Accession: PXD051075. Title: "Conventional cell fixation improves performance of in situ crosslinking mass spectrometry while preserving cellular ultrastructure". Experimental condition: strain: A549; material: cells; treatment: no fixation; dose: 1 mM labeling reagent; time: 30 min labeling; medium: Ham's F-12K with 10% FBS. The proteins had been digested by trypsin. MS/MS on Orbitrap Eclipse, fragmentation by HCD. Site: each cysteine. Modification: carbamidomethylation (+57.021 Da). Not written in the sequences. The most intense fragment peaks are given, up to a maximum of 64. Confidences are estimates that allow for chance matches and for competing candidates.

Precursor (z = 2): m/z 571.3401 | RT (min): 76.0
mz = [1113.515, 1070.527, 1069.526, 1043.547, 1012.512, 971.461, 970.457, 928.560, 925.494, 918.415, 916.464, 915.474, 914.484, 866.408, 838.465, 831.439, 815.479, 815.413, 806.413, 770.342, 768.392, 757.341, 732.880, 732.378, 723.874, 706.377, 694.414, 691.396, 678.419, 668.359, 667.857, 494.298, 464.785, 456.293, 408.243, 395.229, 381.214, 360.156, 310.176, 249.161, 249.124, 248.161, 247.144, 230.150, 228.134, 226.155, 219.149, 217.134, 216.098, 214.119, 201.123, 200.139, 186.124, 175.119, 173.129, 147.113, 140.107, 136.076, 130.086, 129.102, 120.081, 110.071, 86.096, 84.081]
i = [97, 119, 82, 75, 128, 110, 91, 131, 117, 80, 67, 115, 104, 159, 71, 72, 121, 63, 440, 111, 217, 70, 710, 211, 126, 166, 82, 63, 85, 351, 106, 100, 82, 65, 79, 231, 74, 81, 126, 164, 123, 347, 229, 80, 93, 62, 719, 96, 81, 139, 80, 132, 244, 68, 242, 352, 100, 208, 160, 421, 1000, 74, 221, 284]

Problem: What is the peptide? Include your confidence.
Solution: NVIHK(prop)IFSK
Confidence: good
Not ruled out: none

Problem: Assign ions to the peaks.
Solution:
  147.113 y1
  381.214 y3
  494.298 y4
  678.419 y5
  815.479 y6
  408.243 y6(2+)
  928.560 y7
  464.785 y7(2+)
  214.119 b2
  129.102 y1-18
  130.086 y1-17
  310.176 b3-17
  186.124 a2
  84.081 imm K-17
  86.096 imm L/I
  110.071 imm H
  120.081 imm F